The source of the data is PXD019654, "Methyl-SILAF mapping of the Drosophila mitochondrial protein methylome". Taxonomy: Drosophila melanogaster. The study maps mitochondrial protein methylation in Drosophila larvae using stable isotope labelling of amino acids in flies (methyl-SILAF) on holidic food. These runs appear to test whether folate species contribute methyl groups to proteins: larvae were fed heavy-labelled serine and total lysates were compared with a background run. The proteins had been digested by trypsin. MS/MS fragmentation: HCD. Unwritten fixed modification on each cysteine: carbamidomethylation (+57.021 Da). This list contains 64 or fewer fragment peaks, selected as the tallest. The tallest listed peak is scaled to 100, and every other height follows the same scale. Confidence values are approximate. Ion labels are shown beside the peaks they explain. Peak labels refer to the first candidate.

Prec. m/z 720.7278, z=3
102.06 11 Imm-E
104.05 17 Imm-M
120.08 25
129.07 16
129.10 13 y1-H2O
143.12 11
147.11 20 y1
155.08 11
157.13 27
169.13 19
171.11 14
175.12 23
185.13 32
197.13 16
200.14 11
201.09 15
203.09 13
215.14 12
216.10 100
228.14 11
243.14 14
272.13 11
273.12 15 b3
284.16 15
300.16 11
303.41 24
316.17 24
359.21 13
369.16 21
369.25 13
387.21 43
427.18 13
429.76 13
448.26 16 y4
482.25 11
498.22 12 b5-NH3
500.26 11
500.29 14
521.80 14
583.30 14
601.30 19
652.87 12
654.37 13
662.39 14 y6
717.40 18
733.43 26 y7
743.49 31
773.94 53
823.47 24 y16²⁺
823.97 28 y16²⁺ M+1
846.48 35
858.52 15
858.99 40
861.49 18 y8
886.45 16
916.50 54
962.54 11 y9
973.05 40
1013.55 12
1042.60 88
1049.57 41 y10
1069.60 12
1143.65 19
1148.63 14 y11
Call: GTNLELLAEAVSTQATLMGLK (99%)
Chemical formula: C93H162N24O32S
Theoretical neutral mass: 2159.1508 Da
Matched intensity: 20%
Bonds covered: 10 of 20
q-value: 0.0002
Organism: Drosophila melanogaster
Stretches of unproven order: G1-N3, L4-E5, L6-A10, T16-L17, M18-L20